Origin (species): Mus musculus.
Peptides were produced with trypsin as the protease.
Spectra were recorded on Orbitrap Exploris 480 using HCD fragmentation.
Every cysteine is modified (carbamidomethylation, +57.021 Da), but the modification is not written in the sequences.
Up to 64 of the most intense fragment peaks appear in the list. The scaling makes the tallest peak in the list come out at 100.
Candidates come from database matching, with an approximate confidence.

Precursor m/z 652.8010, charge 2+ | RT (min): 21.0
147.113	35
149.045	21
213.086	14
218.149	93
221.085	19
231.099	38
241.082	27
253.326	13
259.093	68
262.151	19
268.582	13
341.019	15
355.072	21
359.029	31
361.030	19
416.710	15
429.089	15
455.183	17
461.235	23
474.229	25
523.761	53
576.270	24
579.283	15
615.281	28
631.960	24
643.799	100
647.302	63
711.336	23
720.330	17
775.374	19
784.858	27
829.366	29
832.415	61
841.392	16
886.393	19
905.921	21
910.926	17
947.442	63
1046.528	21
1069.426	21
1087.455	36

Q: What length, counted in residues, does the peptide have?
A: The peptide is 13 residues long.

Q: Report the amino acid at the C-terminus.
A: Lysine, symbol K.

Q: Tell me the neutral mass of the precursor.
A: In daltons, 1303.587, from (m/z − 1.00728) × 2.

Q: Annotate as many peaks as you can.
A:
m/z 147.113: y(1)
m/z 218.149: y(2)
m/z 461.235: y(5)
m/z 576.270: y(6)
m/z 647.302: y(7)
m/z 832.415: y(9)
m/z 416.710: y(9)(2+)
m/z 947.442: y(10)
m/z 474.229: y(10)(2+)
m/z 1046.528: y(11)
m/z 523.761: y(11)(2+)
m/z 259.093: b(2)
m/z 1087.455: b(11)
m/z 579.283: y(12)-H2O(2+)
m/z 241.082: b(2)-H2O
m/z 455.183: b(4)-H2O
m/z 711.336: b(7)-H2O
m/z 231.099: a(2)
m/z 643.799: precursor-H2O(2+)

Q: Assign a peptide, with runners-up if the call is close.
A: EEVDGKADGADAK (0.99)

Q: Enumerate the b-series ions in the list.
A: b2 and b11.

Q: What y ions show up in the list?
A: y1, y2, y5, y6, y7, y9, y10 and y11.